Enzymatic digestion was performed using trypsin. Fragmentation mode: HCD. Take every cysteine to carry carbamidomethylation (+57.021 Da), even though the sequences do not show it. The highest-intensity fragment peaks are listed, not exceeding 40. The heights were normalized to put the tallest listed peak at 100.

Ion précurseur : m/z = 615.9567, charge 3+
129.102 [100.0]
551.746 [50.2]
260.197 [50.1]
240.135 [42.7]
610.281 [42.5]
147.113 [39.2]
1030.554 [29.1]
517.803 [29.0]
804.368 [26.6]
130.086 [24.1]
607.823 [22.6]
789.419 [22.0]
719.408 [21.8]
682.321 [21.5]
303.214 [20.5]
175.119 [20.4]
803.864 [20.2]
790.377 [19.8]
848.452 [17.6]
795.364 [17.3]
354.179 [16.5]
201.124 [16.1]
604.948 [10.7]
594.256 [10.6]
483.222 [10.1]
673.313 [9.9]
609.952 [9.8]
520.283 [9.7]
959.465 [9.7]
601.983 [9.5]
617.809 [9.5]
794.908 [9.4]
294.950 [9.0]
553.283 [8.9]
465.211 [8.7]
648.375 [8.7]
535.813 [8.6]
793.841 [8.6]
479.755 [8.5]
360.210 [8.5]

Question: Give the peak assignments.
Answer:
ion	m/z
y1-H2O	129.102
y1-NH3	130.086
y1	147.113
b2	240.135
y2	260.197
b3	354.179
y6^2+	360.210
b4-H2O	465.211
y8-H2O^2+	479.755
b4	483.222
y4	520.283
y9^2+	553.283
b5-H2O	594.256
parent-H2O^3+	609.952
parent-NH3^3+	610.281
y10^2+	617.809
y5	648.375
y11-H2O^2+	673.313
y11^2+	682.321
y6	719.408
b13^2+	793.841
y13-NH3^2+	795.364
y13^2+	803.864
y13^2+ iso1	804.368
y7	848.452

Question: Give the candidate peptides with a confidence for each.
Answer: [Gln->pyro-Glu]-QKNEEEEQEAKMELK, almost certain, 99%

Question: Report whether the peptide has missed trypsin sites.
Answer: The chain stayed uncut after K2 and K11, which makes 2.

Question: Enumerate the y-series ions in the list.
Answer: y1, y2, y4, y5, y6, y7, y9, y10, y11 and y13.

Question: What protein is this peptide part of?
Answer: Phosphatase and actin regulator 2 (PHACTR2, O75167), residues 538 to 552.